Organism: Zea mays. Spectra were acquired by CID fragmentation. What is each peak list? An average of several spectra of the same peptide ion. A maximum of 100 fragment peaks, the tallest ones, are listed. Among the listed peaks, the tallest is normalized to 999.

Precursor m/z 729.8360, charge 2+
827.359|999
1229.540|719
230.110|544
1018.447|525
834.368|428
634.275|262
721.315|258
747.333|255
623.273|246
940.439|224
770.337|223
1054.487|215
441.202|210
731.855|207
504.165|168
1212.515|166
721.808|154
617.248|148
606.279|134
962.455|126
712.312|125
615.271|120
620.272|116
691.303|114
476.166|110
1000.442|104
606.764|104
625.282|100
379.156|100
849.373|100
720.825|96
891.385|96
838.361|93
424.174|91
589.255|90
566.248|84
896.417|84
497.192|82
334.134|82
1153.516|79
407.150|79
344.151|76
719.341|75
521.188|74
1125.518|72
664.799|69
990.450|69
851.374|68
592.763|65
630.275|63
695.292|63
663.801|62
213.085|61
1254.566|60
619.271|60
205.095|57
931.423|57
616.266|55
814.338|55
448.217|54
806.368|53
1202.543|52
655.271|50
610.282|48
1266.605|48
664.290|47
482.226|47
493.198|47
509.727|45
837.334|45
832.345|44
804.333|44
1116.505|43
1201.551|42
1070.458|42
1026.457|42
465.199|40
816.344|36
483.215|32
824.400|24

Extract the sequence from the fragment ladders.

Precursor neutral mass is 1457.657 Da (m/z 729.8360, charge state 2+).

The y series is read from the C-terminus and starts from water plus a proton (19.018):
y2 230.110: +211.092 = a gap (could be N + P, in either order)
y3 344.151: +114.041 = N
y4 441.202: +97.051 = P
y6 625.282: +184.080 = a gap (could be P + S, in either order)
y7 712.312: +87.030 = S
y8 849.373: +137.061 = H
y9 962.455: +113.082 = L/I
y10 1125.518: +163.063 = Y
y11 1254.566: +129.048 = E
Delta mass, final y ion to intact peptide (MH+): 204.10 = a gap (could be F + G, in either order)

b-ion series, N-terminus onward, starting at 1.007 (a proton):
b2 205.095: +204.088 = a gap (could be F + G, in either order)
b3 334.134: +129.039 = E
b4 497.192: +163.058 = Y
b5 610.282: +113.090 = L/I
b6 747.333: +137.051 = H
b7 834.368: +87.035 = S
b8 931.423: +97.055 = P
b9 1018.447: +87.024 = S
b11 1229.540: +211.093 = a gap (could be N + P, in either order)
What is left from the last b ion to MH+ less water: 211.11 = a gap (could be N + P, in either order)

Result: (204.088 Da)EYLHSPSPN(211.092 Da), incomplete where a mass is shown. Each L may be isoleucine.

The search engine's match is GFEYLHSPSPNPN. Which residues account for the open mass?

GF weighs 204.090, for the gap of 204.088.
PN weighs 211.096, for the gap of 211.092.
Total: 1457.658 Da calculated, 1457.657 Da from the precursor.

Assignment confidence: 99%
Labelled peaks: b2 at 205.095 | y2-NH3 at 213.085 | y2 at 230.110 | b3 at 334.134 | y3 at 344.151 | y4-NH3 at 424.174 | y4 at 441.202 | b4 at 497.192 | b9 2+ at 509.727 | b11-H2O 2+ at 606.279 | b11-NH3 2+ at 606.764 | b5 at 610.282 | b11 2+ at 615.271 | y11-NH3 2+ at 619.271 | y6 at 625.282 | b12 2+ at 663.801 | y7-NH3 at 695.292 | y7 at 712.312 | a6 at 719.341 | precursor-H2O 2+ at 720.825 | precursor-NH3 2+ at 721.315 | precursor-NH3 2+ 13C at 721.808 | b6 at 747.333 | a7 at 806.368 | b7-H2O at 816.344 | y8-NH3 at 832.345 | b7 at 834.368 | y8 at 849.373 | b8 at 931.423 | y9 at 962.455 | a9 at 990.450 | b9-H2O at 1000.442 | b9 at 1018.447 | y10 at 1125.518 | a11 at 1201.551 | a11 13C at 1202.543 | b11-NH3 at 1212.515 | b11 at 1229.540 | y11 at 1254.566